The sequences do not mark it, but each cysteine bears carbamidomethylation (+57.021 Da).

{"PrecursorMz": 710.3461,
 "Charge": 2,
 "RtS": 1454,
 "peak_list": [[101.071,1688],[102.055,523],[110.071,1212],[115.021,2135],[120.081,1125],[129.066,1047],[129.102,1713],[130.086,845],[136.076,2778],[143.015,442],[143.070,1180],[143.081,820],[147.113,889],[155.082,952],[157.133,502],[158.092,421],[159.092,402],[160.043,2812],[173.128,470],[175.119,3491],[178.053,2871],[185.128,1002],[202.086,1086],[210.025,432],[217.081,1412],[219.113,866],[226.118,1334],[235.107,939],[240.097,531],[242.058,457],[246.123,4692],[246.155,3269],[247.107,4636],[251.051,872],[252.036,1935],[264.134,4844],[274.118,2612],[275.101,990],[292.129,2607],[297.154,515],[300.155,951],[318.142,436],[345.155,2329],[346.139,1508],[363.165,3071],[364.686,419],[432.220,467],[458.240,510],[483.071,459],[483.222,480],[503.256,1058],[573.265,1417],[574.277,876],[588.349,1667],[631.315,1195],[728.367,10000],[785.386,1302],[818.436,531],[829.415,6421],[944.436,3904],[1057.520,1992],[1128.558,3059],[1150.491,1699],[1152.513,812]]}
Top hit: QYALDTPGAAGEAR, 99%
PTMs: none | Theoretical neutral mass: 1418.6790 Da | Mass error: -1.0 ppm | Intensity explained: 64% | Cleavages seen: 10 of 13 | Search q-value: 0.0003 | Species: Mus musculus | Stretches of unproven order: Q1-Y2, G8-A9, G11-E12
Assigned peaks: {"a1": 101.071, "immonium E": 102.055, "internal-GA": 129.066, "immonium Y": 136.076, "internal-AA": 143.081, "internal-PG": 155.082, "internal-AL-28": 157.133, "y1-17": 158.092, "y1": 175.119, "internal-AL": 185.128, "internal-DT": 217.081, "internal-PGA": 226.118, "internal-YA": 235.107, "y2": 246.155, "a2": 264.134, "b2-18": 274.118, "b2-17": 275.101, "b2": 292.129, "internal-PGAA": 297.154, "internal-ALD": 300.155, "b3-18": 345.155, "b3-17": 346.139, "b3": 363.165, "y8^2": 364.686, "y4": 432.220, "b4-18": 458.240, "internal-PGAAGE": 483.222, "y5": 503.256, "b5-18": 573.265, "y7": 631.315, "y8": 728.367, "y9": 829.415, "y10": 944.436, "y11": 1057.520, "y12": 1128.558}

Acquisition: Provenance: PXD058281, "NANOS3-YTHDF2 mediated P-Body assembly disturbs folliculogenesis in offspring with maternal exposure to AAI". Species of origin: Mus musculus. Sample details: extract: DDX6 immunoprecipitation. The digestion used trypsin. Acquisition details: instrument Q Exactive HF, fragmentation HCD.